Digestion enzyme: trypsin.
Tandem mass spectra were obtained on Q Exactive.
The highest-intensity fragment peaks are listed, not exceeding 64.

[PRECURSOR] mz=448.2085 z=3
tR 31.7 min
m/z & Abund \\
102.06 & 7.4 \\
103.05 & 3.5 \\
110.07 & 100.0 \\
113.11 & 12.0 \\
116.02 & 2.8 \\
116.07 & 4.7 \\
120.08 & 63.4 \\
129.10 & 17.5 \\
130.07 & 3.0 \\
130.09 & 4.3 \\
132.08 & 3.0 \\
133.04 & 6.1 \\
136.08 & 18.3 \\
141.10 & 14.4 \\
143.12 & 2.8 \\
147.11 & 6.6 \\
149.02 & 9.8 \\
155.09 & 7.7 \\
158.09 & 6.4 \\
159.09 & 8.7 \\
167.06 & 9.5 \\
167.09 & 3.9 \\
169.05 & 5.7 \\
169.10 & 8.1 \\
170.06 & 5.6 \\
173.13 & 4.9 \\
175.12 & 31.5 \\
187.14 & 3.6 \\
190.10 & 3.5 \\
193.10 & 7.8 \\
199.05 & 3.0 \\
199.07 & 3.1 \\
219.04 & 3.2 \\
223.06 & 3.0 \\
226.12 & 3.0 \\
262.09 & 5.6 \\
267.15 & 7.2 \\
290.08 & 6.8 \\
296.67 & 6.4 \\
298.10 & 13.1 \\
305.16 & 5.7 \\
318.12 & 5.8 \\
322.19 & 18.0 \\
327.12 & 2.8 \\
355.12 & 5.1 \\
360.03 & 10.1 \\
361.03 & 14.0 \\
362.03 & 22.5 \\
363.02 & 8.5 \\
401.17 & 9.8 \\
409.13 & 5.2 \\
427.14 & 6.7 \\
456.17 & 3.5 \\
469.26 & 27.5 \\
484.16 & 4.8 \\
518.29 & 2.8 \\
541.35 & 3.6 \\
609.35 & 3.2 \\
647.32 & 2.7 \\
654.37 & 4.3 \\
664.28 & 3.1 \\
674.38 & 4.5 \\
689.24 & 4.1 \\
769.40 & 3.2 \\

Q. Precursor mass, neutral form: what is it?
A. 1341.604 Da. Working: subtract the proton mass 1.00728 from the m/z, then multiply by 3.

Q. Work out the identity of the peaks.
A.
102.06 imm(E)
110.07 imm(H)
120.08 imm(F)
133.04 imm(C(cam))
158.09 y1-NH3
175.12 y1
262.09 internal C[+57.0215]E-CO
290.08 internal C[+57.0215]E
298.10 b2
305.16 y2-NH3
322.19 y2
409.13 b3-H2O
427.14 b3
469.26 y3
654.37 y4
689.24 b5
769.40 y5

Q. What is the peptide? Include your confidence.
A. HC[+57.0215]EFDK[+57.0215]FFR - fairly high